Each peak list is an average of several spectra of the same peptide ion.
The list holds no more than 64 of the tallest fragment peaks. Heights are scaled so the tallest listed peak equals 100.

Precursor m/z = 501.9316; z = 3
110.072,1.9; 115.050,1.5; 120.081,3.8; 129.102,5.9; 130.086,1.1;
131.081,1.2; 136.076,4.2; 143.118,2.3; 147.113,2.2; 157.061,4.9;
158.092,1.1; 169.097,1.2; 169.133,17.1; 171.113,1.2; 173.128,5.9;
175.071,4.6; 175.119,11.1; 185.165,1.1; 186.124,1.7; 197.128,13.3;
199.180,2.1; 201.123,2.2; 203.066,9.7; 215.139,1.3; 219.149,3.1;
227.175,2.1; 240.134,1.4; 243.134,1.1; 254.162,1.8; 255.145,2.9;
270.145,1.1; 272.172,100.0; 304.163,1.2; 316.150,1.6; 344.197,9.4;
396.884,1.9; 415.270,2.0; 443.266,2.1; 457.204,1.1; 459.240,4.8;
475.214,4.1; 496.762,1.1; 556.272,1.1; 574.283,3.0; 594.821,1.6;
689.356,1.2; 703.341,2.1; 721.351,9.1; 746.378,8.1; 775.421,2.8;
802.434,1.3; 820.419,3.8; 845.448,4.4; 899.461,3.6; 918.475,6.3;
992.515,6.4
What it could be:
  SDIPVFVGSSKDPR, 0.99
Mods: none
Chemical formula: C66H106N18O22
Matched intensity: 68%
Cleavages seen: 8 of 13
Protein match: Lysine-sensitive aspartokinase 3 (lysC, P08660)
Protein positions: 270-283
Species: Escherichia coli
Residues the ladder does not order: S1-D2, P4-V5, S9-D12
Ions assigned:
imm F 120.081
y1-NH3+ 158.092
internal PV-CO 169.133
a2+ 175.071
y1+ 175.119
internal PV 197.128
b2+ 203.066
y2-H2O+ 254.162
y2-NH3+ 255.145
y2+ 272.172
internal FVG 304.163
b3+ 316.150
internal PVF 344.197
y11+++ 396.884
internal PVFV 443.266
y9++ 496.762
y11++ 594.821
y6+ 689.356
y7+ 746.378
y8+ 845.448
y9+ 992.515

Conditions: Biological source: Escherichia coli. For these spectra the fragmentation method was HCD.